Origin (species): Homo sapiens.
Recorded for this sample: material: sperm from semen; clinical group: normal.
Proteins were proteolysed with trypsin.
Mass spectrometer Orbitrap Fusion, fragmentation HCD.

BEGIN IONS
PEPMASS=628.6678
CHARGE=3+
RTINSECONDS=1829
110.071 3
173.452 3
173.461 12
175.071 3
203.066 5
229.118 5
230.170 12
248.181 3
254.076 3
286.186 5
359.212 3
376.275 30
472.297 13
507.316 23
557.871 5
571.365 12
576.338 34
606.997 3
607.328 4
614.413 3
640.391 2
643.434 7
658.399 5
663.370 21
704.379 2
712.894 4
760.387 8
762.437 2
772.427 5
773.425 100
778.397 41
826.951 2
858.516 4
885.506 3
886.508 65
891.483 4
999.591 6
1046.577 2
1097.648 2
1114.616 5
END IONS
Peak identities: 773.425 b5; 886.508 b6; 376.275 y1; 472.297 b2; 230.170 intact tag; 571.365 b3; 999.591 b7; 658.399 b4; 229.118 DL internal; 203.066 SD internal; 1114.616 b8; 858.516 a6; 359.212 b1; 175.071 SD-CO internal; 640.391 b4-H2O
Best hit: (+229.16)-EIVSDLIDSC(+57.02)M(+15.99)K(+229.16)
Est. probability: 99%
Modified residues: a TMT 6/10/11-plex tag on the N-terminus, carbamidomethylation on C10, oxidation on M11 and a TMT 6/10/11-plex tag on K12 | Chemical formula: C74[13C]8H140N16[15N]2O27S2 | Calculated mass: 1882.9786 Da | Mass error: +1.6 ppm | Share of listed intensity explained: 57% | Cleavages seen: 9 of 11 | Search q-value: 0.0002 | Protein match: A-kinase anchor protein 4 (AKAP4, Q5JQC9) | Precursor neutral mass: 1882.982 Da | Stretches of unproven order: S9-M11